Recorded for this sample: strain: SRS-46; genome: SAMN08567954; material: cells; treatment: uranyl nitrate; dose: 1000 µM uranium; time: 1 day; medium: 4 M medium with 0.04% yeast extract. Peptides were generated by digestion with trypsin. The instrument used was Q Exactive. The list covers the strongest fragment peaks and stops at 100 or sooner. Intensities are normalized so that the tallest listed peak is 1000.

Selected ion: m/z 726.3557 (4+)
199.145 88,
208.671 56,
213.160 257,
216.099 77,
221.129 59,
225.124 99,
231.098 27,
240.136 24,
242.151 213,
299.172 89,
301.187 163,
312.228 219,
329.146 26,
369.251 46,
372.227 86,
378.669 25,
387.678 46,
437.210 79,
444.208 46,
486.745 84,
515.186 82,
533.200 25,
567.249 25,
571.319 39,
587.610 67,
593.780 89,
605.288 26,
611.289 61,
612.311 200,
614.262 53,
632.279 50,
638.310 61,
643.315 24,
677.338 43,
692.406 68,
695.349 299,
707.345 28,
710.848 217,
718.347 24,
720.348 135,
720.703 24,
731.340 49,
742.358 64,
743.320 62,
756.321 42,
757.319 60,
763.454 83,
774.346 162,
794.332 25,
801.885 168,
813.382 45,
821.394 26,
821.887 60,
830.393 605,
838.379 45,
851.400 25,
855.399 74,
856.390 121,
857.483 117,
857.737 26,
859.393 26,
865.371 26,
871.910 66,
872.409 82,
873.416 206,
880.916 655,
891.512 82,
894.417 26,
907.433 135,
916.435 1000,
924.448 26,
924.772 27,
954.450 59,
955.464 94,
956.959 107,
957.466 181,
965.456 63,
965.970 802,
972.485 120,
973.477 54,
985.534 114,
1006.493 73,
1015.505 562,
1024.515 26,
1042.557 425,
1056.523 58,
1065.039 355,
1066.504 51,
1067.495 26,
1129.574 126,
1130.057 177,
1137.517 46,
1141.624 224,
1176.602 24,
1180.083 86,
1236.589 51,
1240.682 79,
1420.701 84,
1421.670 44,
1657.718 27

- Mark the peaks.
  567.249: y4
695.349: y5 +K
612.311: y10++
720.348: y12++ +TD
801.885: y13++ +Y
830.393: y14++ +G
880.916: y15++ +T
587.610: y15+++
916.435: y16++ +A
611.289: y16+++
965.970: y17++ +V
1015.505: y18++ +V
677.338: y18+++
1065.039: y19++ +V
1180.083: y21++ +TE
242.151: b2 +IQ
299.172: b3 +G
774.346: b7
873.416: b8 +V
972.485: b9 +V
1421.670: y12-H2O
821.394: y14-H2O++
871.910: y15-H2O++
872.409: y15-NH3++
907.433: y16-H2O++
956.959: y17-H2O++
1006.493: y18-H2O++
1056.523: y19-NH3++
225.124: b2-NH3
757.319: b7-NH3
855.399: b8-H2O
856.390: b8-NH3
955.464: b9-NH3
199.145: int. VV
216.099: int. NT
231.098: int. TE
369.251: int. VVVA
444.208: int. NTEV
957.466: y17-H2O++ isotope

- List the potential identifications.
  IQGMNTEVVVATGYTDRIGSDKYNDR (confidence 99%)

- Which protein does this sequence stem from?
  OmpA family protein (C5615_20745, A0A095E0M1, Burkholderia cepacia), residues 123 to 148 (not unique: other genes encoding it, 4).

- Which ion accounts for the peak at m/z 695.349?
  The peak at m/z 695.349 is y5: the last 5 residues (KYNDR), charge 1+.

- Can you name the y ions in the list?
  y4, y5, y10, y12, y13, y14, y15, y16, y17, y18, y19 and y21.

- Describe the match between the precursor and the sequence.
  Calculated m/z 726.3554 implies an error of +0.3 ppm.